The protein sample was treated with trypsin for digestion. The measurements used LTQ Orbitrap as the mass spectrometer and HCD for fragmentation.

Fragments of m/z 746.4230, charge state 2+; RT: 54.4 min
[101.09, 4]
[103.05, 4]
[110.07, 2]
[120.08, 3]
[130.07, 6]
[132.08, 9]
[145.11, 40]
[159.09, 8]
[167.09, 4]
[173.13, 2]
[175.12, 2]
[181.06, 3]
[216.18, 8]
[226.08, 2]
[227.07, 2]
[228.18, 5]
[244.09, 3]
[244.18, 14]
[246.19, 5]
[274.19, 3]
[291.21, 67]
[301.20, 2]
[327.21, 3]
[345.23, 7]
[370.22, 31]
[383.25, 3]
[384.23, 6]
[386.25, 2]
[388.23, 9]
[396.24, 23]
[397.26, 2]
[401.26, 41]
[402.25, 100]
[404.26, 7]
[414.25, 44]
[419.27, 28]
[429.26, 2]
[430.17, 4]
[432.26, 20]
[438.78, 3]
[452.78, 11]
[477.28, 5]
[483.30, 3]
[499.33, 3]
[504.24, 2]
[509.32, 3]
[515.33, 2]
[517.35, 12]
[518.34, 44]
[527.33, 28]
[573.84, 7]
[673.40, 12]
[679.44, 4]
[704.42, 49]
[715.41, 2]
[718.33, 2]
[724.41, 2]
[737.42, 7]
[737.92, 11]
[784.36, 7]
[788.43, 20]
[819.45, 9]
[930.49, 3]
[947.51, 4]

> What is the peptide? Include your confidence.
[iTRAQ4plex]-VTSIQDWVQK[iTRAQ4plex]
Confidence in the match: very strong
Other contenders: n/a

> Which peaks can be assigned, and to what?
{"145.11": "tag ion", "159.09": "W immonium", "216.18": "a1", "244.09": "QD internal", "244.18": "b1", "274.19": "y1-NH3", "291.21": "y1", "327.21": "b2-H2O", "345.23": "b2", "401.26": "y2-H2O", "402.25": "y2-NH3", "404.26": "a3", "414.25": "b3-H2O", "419.27": "y2", "430.17": "QDW internal", "432.26": "b3", "518.34": "y3", "527.33": "b4-H2O", "673.40": "b5", "704.42": "y4", "737.42": "prec-H2O^2+", "737.92": "prec-NH3^2+", "788.43": "b6", "819.45": "y5", "930.49": "y6-NH3", "947.51": "y6"}

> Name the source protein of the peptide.
Haptoglobin (HP, P00738), residues 392 to 401.

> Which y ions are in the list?
y1, y2, y3, y4, y5 and y6.